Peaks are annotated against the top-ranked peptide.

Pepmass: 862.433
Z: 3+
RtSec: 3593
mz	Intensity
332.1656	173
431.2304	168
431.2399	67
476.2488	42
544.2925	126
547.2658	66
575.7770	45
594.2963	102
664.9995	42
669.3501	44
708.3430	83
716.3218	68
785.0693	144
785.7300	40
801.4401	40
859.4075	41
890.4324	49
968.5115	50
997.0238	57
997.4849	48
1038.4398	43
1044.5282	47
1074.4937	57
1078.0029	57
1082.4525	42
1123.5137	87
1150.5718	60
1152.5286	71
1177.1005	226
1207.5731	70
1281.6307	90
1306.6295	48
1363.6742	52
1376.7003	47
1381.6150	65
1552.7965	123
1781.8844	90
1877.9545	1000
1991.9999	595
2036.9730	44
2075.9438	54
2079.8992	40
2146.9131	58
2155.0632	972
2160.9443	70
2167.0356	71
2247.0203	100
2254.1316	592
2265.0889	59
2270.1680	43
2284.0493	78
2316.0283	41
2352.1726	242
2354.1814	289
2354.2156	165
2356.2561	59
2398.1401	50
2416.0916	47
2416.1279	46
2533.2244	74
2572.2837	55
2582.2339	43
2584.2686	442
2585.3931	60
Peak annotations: 332.17 b3 | 431.23 b4 | 476.25 internal VVYN | 544.29 y4 | 594.30 b5 | 669.35 y10++ | 708.34 b6 | 785.07 y19+++ | 1044.53 y8-NH3 | 1177.10 y19++ | 1552.80 y12 | 1877.95 y15 | 1992.00 y16 | 2155.06 y17 | 2254.13 y18
Putative IDs:
1. TMVVYNPDITNYIVRFDPNWK - 90%
Modifications: none; Intensity explained: 54%; Bonds covered: 8 of 20; Order taken from the database: T1-M2, P7-I9, T10-N11, Y12-D17, P18-K21

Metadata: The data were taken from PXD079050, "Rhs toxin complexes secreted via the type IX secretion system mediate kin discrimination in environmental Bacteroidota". The origin of the sample is Chryseobacterium nematophagum. Sample details: material: culture supernatant (secreted proteins); genotype: wild type; time: overnight culture; extract: TCA precipitation. The protease used was trypsin. Data acquired on timsTOF HT.